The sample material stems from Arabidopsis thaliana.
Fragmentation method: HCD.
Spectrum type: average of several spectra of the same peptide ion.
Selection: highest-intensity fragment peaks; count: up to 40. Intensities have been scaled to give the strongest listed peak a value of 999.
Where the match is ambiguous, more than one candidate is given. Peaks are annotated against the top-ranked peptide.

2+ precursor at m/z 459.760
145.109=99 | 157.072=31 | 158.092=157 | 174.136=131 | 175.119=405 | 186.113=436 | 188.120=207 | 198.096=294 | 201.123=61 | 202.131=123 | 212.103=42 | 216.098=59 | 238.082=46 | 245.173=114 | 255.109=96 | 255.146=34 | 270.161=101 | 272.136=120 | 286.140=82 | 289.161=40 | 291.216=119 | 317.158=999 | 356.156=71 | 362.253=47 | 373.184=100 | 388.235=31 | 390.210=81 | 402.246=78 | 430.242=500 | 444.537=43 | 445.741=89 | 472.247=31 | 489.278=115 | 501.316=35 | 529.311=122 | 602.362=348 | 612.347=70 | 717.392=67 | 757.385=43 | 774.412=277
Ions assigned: [(175.119, "y1+"), (289.161, "y2+"), (390.210, "y3+"), (489.278, "y4+"), (602.362, "y5+"), (717.392, "y6+"), (202.131, "b1+"), (317.158, "b2+"), (430.242, "b3+"), (529.311, "b4+"), (158.092, "y1-NH3+"), (272.136, "y2-NH3+"), (373.184, "y3-NH3+"), (472.247, "y4-NH3+"), (612.347, "b5-H2O+"), (174.136, "a1+"), (402.246, "a3+"), (501.316, "a4+"), (201.123, "int VT"), (216.098, "int TN"), (145.109, "tag ion")]
Proposed peptide: (+144.10)-GDIVTNR
Certainty: very strong, 99%
Formula: C35[13C]3H67N12[15N]O13
Monoisotopic mass: 917.5052 Da
Share of listed intensity explained: 63%
From protein: Magnesium-chelatase subunit ChlI-1, chloroplastic (CHLI1, P16127)
Order not fixed by the main ion series: none